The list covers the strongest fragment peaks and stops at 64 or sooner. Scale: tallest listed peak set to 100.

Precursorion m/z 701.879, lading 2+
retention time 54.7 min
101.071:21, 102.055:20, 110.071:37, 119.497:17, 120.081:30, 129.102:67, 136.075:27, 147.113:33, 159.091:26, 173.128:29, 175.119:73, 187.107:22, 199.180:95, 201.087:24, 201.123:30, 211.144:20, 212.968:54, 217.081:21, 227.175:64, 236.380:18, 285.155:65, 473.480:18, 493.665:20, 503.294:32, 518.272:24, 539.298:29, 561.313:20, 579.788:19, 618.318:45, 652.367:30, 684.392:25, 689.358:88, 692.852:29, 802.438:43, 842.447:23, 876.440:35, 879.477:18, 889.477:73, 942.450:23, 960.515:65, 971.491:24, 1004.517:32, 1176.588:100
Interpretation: ILSEASLADLNTR (0.99)
Calculated mass: 1401.7464 Da
Backbone bonds with an ion: 8 of 12
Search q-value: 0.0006
Protein: Mitochondrial amidoxime reducing component 2 (MTARC2, Q1LZH1)
Protein positions: 214-226
Specificity: one end was not made by the enzyme
Peaks accounted for: immonium E = 102.06, int(LS-CO) = 173.13, y1 = 175.12, a2 = 199.18, int(EA) = 201.09, int(LS) = 201.12, int(SE) = 217.08, b2 = 227.18, y4 = 503.29, y11-H2O 2+ = 579.79, y5 = 618.32, y6 = 689.36, y7 = 802.44, y8 = 889.48, y9 = 960.52, y11 = 1176.59

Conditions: Biological source: Bos taurus. Sample conditions: strain: German Holstein; material: kidney cortex and medulla; medium: total mixed ration, 15% crude protein. Protease: trypsin. Which instrument? Q Exactive HF.